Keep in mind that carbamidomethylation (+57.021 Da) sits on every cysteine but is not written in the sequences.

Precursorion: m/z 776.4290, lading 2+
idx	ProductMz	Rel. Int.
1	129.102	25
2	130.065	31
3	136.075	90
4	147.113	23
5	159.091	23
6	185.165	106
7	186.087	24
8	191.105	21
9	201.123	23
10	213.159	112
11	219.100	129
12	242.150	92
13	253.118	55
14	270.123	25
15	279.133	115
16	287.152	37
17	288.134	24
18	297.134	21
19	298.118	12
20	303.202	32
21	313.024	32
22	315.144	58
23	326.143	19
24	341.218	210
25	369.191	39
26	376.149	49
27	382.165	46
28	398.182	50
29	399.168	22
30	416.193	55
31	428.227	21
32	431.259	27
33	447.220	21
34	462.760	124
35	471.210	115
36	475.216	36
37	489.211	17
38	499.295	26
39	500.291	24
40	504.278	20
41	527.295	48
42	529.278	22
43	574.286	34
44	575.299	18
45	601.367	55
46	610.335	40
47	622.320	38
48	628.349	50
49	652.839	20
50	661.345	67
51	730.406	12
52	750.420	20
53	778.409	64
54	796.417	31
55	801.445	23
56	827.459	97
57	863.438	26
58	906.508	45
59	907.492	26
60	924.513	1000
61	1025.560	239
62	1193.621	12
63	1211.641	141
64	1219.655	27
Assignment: VLQWTPPEGLQGVK
Match confidence: 99%
Lower-ranked matches: none
Mods: none
Formula: C72H114N18O20
Error: -1.4 ppm
From protein: Interleukin-20 receptor subunit alpha (IL20RA, Q9UHF4)
Residues: 53-66
Precursor neutral mass: 1550.843 Da
Ion assignments: 129.102 y1-H2O; 147.113 y1; 159.091 Imm-W; 185.165 a2; 186.087 int. QG; 213.159 b2; 242.150 int. LQ; 270.123 int. WT-H2O; 287.152 int. QW-CO; 288.134 int. WT; 303.202 y3; 315.144 int. QW; 341.218 b3; 398.182 int. QWT-H2O; 416.193 int. QWT; 428.227 int. LQW; 431.259 y4; 462.760 y9++; 504.278 y10-H2O++; 527.295 b4; 529.278 int. LQWT; 601.367 y6; 610.335 b5-H2O; 622.320 int. PPEGLQ; 628.349 b5; 661.345 y12-H2O++; 730.406 y7; 827.459 y8; 906.508 y9-H2O; 907.492 y9-NH3; 924.513 y9; 1025.560 y10; 1193.621 y11-H2O; 1211.641 y11

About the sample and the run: Sample species: Homo sapiens. The spectra were recorded with HCD fragmentation.